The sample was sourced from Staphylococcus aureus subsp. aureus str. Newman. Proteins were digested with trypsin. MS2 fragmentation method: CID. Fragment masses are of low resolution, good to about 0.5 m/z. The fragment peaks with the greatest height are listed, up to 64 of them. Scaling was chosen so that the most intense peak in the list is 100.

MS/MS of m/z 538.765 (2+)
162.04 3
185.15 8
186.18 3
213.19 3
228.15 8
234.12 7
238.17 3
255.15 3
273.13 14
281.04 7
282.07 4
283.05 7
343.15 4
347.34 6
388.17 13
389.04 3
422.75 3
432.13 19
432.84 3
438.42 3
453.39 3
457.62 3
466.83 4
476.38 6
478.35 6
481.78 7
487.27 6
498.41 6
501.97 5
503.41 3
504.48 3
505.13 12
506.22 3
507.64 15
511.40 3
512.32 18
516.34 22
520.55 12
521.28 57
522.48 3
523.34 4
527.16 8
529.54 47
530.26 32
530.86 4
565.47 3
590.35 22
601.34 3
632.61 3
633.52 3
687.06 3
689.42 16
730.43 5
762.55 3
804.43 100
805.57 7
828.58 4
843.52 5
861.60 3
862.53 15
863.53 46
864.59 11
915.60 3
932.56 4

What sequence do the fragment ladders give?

With a charge of 2+, the precursor at m/z 538.765 amounts to 1075.515 Da as a neutral molecule.

y ladder, starting at 19.018 for water plus a proton, read from the C-terminus:
y2 234.12: +215.10 = possibly K/Q + S, or N + T (order not shown)
y3 347.34: +113.22 = L/I
y4 476.38: +129.04 = E
y5 590.35: +113.97 = N
y6 689.42: +99.07 = V
y7 804.43: +115.01 = D
y8 932.56: +128.13 = K/Q
Whole peptide (MH+) minus the last y ion: 143.96 = S with the terminal +57.02

Beginning at a proton (1.007), read the b ions from the N-terminus:
b(n) 273.13: +272.12 = an open gap
b(n) 388.17: +115.04 = D
b(n) 487.27: +99.10 = V
b(n) 601.34: +114.07 = N
b(n) 730.43: +129.09 = E
b(n) 843.52: +113.09 = L/I
The last b ion falls 214.99 short of MH+ minus water, which corresponds to possibly K/Q + S, or N + T (order not shown)

What the steps support is (cam)-S(K/Q)DVNEL<215.10>; they leave the rest open. L stands for leucine or isoleucine, which have the same mass.

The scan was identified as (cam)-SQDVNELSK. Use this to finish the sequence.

215.10 = SK (calculated 215.127)
Peptide mass: 1075.515 Da (calculated).

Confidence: highly likely
Marked peaks: 234.12 [y2], 347.34 [y3], 476.38 [y4], 590.35 [y5], 689.42 [y6], 804.43 [y7], 932.56 [y8], 273.13 [b2], 388.17 [b3], 487.27 [b4], 601.34 [b5], 730.43 [b6], 843.52 [b7], 255.15 [b2-H2O], 529.54 [prec-H2O^2], 389.04 [b3 isotope], 805.57 [y7 isotope]